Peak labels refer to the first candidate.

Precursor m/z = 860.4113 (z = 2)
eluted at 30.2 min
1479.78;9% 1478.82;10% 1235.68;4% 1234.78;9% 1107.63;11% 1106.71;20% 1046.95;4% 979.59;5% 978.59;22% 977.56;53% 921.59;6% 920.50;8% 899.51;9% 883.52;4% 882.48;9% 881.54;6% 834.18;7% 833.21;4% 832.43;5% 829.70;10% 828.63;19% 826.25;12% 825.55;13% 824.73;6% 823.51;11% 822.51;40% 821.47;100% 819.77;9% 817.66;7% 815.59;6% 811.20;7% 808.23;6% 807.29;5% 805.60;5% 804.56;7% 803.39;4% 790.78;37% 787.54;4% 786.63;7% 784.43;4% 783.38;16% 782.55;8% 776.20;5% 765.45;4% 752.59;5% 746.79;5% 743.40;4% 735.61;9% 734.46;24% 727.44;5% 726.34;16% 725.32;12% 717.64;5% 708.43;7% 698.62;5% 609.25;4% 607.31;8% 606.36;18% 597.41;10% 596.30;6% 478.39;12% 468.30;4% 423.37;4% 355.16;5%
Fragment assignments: b4-18 468.30, y4 478.39, b5-18 596.30, b5-17 597.41, y5 606.36, y5 isotope 607.31, b6-18 725.32, b6-17 726.34, b6-17 isotope 727.44, y6 734.46, y6 isotope 735.61, b6 743.40, y14^2 or b7-18 782.55, b7-17 783.38, b7-17 isotope 784.43, y7-18 803.39, y7-17 804.56, y7-17 isotope 805.60, y7 821.47, y7 isotope 822.51, b8-18 881.54, b8-17 882.48, b8-17 isotope 883.52, b8 899.51, y8 920.50, y8 isotope 921.59, y9 977.56, y9 isotope 978.59, y10 1106.71, y10 isotope 1107.63, y11 1234.78, y11 isotope 1235.68
Rank 1: (fo)-QLSEQEGVSQQTTTR
Probability: 0.40

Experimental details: The analysed material came from Drosophila melanogaster. The digestion used trypsin. Fragment spectra were generated by CID and measured on LTQ Orbitrap Velos. The fragment scans are low resolution (about ±0.5 m/z).